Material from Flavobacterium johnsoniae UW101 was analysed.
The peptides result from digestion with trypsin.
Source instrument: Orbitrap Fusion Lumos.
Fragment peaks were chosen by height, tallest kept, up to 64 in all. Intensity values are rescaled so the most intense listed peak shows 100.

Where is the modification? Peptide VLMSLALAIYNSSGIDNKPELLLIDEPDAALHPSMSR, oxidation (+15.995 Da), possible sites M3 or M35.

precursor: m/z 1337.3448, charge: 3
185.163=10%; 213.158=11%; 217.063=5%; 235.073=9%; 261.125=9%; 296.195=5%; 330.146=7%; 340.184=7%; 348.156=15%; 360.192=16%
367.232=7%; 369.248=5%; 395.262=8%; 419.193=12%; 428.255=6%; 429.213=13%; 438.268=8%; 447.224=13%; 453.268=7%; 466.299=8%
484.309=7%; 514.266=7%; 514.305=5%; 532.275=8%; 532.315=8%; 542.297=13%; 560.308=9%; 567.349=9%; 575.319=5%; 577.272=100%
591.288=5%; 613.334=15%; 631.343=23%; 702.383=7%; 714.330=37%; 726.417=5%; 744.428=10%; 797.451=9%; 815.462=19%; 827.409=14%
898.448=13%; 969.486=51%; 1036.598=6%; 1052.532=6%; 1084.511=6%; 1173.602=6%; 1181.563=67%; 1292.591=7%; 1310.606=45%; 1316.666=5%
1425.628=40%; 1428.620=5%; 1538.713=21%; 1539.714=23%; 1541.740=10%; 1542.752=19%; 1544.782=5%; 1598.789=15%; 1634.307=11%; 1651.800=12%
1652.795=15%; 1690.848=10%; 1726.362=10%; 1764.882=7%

With the modification on M3 there is a fit to y5 at 577.272, y9 at 969.486 and y11 at 1181.563; with it on M35 there is not. The modification resides on M3; written in full, VLM[Oxidation]SLALAIYNSSGIDNKPELLLIDEPDAALHPSMSR.

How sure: 99%
Identified fragments:
577.27  y5
714.33  y6
827.41  y7
898.45  y8
969.49  y9
1084.51  y10
1181.56  y11
591.29  y11 2+
1310.61  y12
1425.63  y13
1538.71  y14
1651.80  y15
1764.88  y16
1052.53  y19 2+
1173.60  y21 2+
1541.74  y28 2+
213.16  b2
360.19  b3
447.22  b4
560.31  b5
631.34  b6
744.43  b7
815.46  b8
1292.59  y12-H2O
296.20  b3-CH4SO
429.21  b4-H2O
542.30  b5-H2O
567.35  b6-CH4SO
613.33  b6-H2O
726.42  b7-H2O
797.45  b8-H2O
185.16  a2
532.32  a5
217.06  M[Oxidation]S-H2O internal
235.07  M[Oxidation]S internal
261.13  LM[Oxidation] internal
330.15  LM[Oxidation]S-H2O internal
340.18  PEL internal
348.16  LM[Oxidation]S internal
369.25  LALA internal
419.19  M[Oxidation]SLA internal
453.27  PELL internal
1539.71  y14 M+1
1652.80  y15 M+1